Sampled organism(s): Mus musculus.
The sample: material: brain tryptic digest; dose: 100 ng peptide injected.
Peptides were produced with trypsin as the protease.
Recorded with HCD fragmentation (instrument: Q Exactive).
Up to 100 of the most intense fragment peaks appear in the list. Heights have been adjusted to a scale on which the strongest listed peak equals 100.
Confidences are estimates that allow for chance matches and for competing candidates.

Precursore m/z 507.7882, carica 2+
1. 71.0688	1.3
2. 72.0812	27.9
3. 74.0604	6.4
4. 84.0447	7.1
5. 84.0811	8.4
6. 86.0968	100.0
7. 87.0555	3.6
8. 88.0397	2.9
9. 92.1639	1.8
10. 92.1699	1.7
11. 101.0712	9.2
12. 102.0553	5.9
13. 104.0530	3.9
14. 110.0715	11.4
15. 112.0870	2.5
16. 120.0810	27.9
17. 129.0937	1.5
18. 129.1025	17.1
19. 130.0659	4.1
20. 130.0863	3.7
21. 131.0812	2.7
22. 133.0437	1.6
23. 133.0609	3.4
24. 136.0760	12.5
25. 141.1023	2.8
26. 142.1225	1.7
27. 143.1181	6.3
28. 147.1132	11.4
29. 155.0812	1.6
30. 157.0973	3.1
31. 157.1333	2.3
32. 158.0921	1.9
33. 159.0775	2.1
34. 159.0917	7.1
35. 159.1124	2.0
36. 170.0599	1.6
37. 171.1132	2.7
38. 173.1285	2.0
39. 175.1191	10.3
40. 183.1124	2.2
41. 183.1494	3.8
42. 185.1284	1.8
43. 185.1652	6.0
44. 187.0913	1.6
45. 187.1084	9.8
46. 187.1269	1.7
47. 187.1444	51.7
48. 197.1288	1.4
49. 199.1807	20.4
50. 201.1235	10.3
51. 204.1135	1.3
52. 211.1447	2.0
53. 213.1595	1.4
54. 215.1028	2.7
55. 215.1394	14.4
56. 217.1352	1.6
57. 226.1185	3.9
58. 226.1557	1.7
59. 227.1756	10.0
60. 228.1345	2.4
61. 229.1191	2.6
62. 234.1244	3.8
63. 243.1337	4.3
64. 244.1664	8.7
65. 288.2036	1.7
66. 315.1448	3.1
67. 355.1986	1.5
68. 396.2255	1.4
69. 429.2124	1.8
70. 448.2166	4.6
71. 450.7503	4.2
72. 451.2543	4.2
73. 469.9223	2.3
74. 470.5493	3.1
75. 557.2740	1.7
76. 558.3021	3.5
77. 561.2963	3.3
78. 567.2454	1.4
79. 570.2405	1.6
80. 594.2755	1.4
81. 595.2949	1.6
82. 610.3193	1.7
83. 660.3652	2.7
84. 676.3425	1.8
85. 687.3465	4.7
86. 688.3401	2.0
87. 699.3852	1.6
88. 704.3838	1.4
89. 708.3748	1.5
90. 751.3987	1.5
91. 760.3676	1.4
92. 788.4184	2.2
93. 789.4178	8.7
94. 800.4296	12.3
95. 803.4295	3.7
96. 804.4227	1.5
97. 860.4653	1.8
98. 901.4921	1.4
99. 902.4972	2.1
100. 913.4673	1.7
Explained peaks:
147.1132 y1 +K
244.1664 y2 +P
558.3021 y4 +WQ
687.3465 y5 +E
800.4296 y6 +L
215.1394 b2 +TI
129.1025 y1-H2O
130.0863 y1-NH3
226.1557 y2-H2O
355.1986 y3-NH3
197.1288 b2-H2O
74.0604 a1
187.1444 a2
429.2124 int(LEW)
557.2740 int(LEWQ)
84.0447 imm(E-H2O)
84.0811 imm(K-NH3)
86.0968 imm(L/I)
101.0712 imm(Q)
102.0553 imm(E)
159.0917 imm(W)
ID: TILEWQPK
Reliability: fair
Next best: n/a